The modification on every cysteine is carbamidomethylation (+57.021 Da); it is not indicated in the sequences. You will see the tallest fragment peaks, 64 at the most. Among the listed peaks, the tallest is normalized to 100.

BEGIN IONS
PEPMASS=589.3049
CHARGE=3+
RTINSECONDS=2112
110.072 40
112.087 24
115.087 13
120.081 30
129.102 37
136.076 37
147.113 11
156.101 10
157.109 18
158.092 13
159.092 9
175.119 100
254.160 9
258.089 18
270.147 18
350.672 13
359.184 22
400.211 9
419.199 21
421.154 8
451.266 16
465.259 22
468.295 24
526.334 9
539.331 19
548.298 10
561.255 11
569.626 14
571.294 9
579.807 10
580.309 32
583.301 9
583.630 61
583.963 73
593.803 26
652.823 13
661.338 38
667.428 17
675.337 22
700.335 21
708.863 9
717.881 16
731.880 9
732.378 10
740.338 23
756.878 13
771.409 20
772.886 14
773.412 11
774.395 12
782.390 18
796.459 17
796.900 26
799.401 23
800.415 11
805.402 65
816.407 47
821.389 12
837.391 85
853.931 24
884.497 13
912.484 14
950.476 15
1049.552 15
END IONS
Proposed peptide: RPCFRVLPCYLER
P(correct): 99%
Molecular formula: C78H124N24O19S2; Backbone bonds with an ion: 11 of 12; Stretches of unproven order: C3-F4
Identified fragments: 175.119 = y1 | 580.309 = y4 | 740.338 = y5 | 837.391 = y6 | 419.199 = y6++ | 950.476 = y7 | 1049.552 = y8 | 756.878 = y11++ | 805.402 = y12++ | 254.160 = b2 | 561.255 = b4 | 359.184 = b5++ | 465.259 = b7++ | 593.803 = b9++ | 675.337 = b10++ | 731.880 = b11++ | 157.109 = y1-H2O | 158.092 = y1-NH3 | 796.900 = y12-NH3++ | 700.335 = b5-NH3 | 350.672 = b5-NH3++ | 799.401 = b6-NH3 | 400.211 = b6-NH3++ | 912.484 = b7-NH3 | 583.301 = precursor-H2O+++ | 583.630 = precursor-NH3+++ | 258.089 = int(PC) | 421.154 = int(PCY) | 773.412 = int(PCFRVL) | 112.087 = imm R-NH3 | 120.081 = imm F | 136.076 = imm Y | 583.963 = precursor-NH3+++ M+1 | 732.378 = b11++ M+1

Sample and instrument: Sample details: run type: standard. The method of fragmentation was HCD. The peptides are synthetic standards.